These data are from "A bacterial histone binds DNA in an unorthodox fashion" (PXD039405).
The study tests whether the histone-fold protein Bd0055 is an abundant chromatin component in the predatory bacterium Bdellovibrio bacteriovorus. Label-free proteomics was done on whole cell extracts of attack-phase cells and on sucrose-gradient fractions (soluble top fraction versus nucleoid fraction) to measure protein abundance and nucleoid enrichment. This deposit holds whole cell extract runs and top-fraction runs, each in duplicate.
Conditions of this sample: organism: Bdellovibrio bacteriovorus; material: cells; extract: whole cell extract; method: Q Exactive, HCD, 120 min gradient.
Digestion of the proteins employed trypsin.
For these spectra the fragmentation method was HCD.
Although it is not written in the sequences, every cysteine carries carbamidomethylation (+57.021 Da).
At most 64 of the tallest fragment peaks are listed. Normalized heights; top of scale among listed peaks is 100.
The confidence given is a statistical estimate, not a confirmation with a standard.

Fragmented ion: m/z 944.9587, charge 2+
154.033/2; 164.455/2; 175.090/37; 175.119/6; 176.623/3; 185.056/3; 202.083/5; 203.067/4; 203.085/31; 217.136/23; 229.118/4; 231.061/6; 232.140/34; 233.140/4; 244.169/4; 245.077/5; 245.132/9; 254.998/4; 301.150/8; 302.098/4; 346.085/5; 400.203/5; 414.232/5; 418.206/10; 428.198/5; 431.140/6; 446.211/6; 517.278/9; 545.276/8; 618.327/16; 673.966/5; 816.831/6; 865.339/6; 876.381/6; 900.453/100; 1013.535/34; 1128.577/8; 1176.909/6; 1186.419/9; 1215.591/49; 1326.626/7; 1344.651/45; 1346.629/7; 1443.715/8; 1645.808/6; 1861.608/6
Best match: MLSNVESDLPNATVADGR [secure, 99%]
Formula: C77H129N23O30S
Monoisotopic mass: 1887.8996 Da
Mass error: +1.7 ppm
Matched intensity: 70%
Bond coverage: 12 of 17
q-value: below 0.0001
Organism: Bdellovibrio bacteriovorus
Neutral mass: 1887.903 Da
Identified fragments:
175.119 y1
232.140 y2
418.206 y4
517.278 y5
618.327 y6
900.453 y9
1013.535 y10
1128.577 y11
1215.591 y12
1344.651 y13
1443.715 y14
245.132 b2
446.211 b4
545.276 b5
876.381 b8
1326.626 y13-H2O
428.198 b4-H2O
217.136 a2
185.056 int(SD-H2O)
202.083 int(SN)
203.067 int(SD)
229.118 int(VE)
301.150 int(SNV)